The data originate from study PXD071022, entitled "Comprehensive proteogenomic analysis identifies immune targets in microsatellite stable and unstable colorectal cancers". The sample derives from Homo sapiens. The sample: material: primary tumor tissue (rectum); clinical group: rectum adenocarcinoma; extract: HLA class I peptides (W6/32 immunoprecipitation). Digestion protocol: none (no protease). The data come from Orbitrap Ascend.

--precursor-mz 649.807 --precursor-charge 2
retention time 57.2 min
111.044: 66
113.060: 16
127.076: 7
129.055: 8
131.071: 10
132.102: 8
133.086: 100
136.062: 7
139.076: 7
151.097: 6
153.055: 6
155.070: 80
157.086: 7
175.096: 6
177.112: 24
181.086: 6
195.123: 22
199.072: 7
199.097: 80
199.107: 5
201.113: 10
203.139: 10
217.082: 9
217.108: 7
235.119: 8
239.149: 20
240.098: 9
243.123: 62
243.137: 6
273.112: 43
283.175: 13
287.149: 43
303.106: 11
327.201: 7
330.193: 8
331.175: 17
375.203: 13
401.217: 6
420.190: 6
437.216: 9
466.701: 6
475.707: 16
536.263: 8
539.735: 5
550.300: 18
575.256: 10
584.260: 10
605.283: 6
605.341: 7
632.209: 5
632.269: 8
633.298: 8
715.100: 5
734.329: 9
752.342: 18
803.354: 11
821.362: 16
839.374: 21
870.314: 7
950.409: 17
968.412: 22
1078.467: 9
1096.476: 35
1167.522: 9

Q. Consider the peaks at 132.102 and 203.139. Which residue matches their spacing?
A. The spacing of 71.037 matches alanine (A), whose residue mass is 71.037.

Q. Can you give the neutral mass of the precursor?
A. A neutral mass of 1297.599 Da follows from (m/z − 1.00728) × 2.

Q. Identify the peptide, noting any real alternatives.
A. HPLGMSESEQAL
Certainty: 0.99

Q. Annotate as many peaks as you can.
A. 1096.476 b10; 968.412 b9; 839.374 b8; 752.342 b7; 950.409 b9-H2O; 475.707 b9-H2O++; 821.362 b8-H2O; 203.139 y2; 584.260 b11++; 575.256 b11-H2O++; 1167.522 b11; 734.329 b7-H2O; 1078.467 b10-H2O; 132.102 y1; 235.119 b2; 536.263 b5; 330.193 b3-H2O; 217.108 b2-H2O; 605.283 b6-H2O; 420.190 b8++; 539.735 b10-H2O++